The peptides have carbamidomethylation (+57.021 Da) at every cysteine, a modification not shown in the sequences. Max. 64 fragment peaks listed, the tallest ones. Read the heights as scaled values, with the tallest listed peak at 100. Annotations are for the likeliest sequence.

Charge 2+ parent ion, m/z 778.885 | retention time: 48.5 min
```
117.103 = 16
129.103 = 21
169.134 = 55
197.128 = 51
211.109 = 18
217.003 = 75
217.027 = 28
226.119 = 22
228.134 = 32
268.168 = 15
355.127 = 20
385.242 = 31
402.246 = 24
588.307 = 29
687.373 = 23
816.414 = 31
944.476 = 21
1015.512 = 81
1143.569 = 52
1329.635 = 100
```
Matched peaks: 211.109 -> b2-NH3, 228.134 -> b2, 402.246 -> y3, 588.307 -> y5, 687.373 -> y6, 816.414 -> y7, 944.476 -> y8, 1015.512 -> y9, 1143.569 -> y11, 1329.635 -> y13
Candidates, best first:
1. VQGEGAAQEVADNIR, near certain, 99%
PTMs: none; Elemental formula: C63H105N21O25; Calculated monoisotopic mass: 1555.7590 Da; Cleavages seen: 8 of 14; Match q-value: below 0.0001; Source protein: Exodeoxyribonuclease 7 large subunit (xseA, Q8DVB5); Position in protein: 172-186; Species: Streptococcus mutans; Measured neutral mass: 1555.755 Da; Residues the ladder does not order: V1-Q2, G3-E4, G5-A6, A11-D12, N13-R15

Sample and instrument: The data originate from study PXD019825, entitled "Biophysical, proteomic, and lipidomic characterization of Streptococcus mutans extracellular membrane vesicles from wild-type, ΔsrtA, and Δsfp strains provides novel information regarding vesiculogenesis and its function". The origin of the sample is Streptococcus mutans serotype C. The sample: material: cytoplasmic membrane; medium: Terleckyj defined medium; genotype: srtA deletion. Proteins were digested with trypsin. The instrument used was Q Exactive HF.